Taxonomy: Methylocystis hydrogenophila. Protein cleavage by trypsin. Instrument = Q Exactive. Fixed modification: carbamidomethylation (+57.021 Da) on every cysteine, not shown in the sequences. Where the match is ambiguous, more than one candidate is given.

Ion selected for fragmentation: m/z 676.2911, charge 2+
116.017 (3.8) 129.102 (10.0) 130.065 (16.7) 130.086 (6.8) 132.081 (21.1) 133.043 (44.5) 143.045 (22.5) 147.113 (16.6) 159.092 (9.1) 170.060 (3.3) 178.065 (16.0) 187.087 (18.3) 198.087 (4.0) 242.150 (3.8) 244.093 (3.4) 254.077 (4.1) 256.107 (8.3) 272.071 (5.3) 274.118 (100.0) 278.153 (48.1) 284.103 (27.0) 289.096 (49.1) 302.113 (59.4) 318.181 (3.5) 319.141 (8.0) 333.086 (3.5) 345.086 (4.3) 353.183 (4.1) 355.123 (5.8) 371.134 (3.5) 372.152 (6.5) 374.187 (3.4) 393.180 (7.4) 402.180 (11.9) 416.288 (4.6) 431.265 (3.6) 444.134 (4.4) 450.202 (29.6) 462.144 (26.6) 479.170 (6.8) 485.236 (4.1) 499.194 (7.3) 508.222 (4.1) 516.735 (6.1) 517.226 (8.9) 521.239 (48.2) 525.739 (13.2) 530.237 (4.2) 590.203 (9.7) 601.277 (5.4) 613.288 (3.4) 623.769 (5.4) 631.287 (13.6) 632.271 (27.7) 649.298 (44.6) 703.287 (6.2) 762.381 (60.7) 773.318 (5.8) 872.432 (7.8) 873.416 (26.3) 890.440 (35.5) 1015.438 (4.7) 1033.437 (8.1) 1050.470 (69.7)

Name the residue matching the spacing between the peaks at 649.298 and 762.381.
The residue matching the gap of 113.083 is leucine or isoleucine (L/I), residue mass 113.084.

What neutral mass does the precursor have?
With 1.00728 as the proton mass, (m/z − 1.00728) × 2 = 1350.568 Da.

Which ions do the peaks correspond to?
147.11 [y1 +K] | 278.15 [y2 +M] | 393.18 [y3 +D] | 450.20 [y4 +G] | 521.24 [y5 +A] | 649.30 [y6 +Q] | 762.38 [y7 +I] | 890.44 [y8 +Q] | 1050.47 [y9 +C] | 525.74 [y9(2+)] | 302.11 [b2 +DW] | 462.14 [b3 +C] | 590.20 [b4 +Q] | 703.29 [b5 +I] | 129.10 [y1-H2O] | 130.09 [y1-NH3] | 631.29 [y6-H2O] | 632.27 [y6-NH3] | 872.43 [y8-H2O] | 873.42 [y8-NH3] | 1033.44 [y9-NH3] | 516.74 [y9-H2O(2+)] | 517.23 [y9-NH3(2+)] | 284.10 [b2-H2O] | 444.13 [b3-H2O] | 274.12 [a2] | 242.15 [QI internal] | 244.09 [AGD internal] | 289.10 [CQ internal] | 372.15 [QAGD internal] | 402.18 [CQI internal] | 530.24 [CQIQ internal] | 133.04 [immonium C(cam)] | 159.09 [immonium W]

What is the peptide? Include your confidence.
1. DWCQIQAGDMK [99%]